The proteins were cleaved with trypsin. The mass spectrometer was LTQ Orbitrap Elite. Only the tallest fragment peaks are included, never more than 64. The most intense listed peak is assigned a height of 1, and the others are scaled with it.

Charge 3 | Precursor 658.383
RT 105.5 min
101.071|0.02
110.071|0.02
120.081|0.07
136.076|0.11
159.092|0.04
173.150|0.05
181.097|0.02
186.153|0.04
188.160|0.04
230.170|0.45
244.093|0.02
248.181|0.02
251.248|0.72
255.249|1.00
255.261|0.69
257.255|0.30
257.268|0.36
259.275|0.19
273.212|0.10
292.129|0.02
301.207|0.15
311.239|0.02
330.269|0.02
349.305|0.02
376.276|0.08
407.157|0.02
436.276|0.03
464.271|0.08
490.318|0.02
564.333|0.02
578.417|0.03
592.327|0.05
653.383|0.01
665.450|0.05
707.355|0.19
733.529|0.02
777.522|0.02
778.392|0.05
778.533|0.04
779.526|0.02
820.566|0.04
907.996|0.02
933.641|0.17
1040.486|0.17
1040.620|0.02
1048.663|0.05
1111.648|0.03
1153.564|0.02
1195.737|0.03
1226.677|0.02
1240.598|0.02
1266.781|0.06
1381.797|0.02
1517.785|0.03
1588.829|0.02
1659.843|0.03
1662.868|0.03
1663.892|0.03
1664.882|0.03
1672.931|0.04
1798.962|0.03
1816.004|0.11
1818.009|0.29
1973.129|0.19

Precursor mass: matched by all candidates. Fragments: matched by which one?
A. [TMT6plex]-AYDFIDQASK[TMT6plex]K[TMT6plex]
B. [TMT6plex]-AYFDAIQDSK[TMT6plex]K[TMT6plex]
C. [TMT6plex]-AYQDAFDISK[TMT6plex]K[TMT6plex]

The answer is [TMT6plex]-AYQDAFDISK[TMT6plex]K[TMT6plex], option C.

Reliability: near certain
Fragment assignments: 230.17 (intact tag), 707.36 (b4), 1973.13 (precursor), 1040.49 (b7), 933.64 (y4), 301.21 (b1), 136.08 (Y immonium), 273.21 (a1), 376.28 (y1), 464.27 (b2), 120.08 (F immonium), 1266.78 (y7), 778.39 (b5), 1048.66 (y5), 592.33 (b3), 820.57 (y3), 1672.93 (y10), 436.28 (a2), 1195.74 (y6), 564.33 (a3), 1240.60 (b9), 407.16 (YQD internal), 733.53 (y2), 1381.80 (y8), 101.07 (Q immonium), 1153.56 (b8)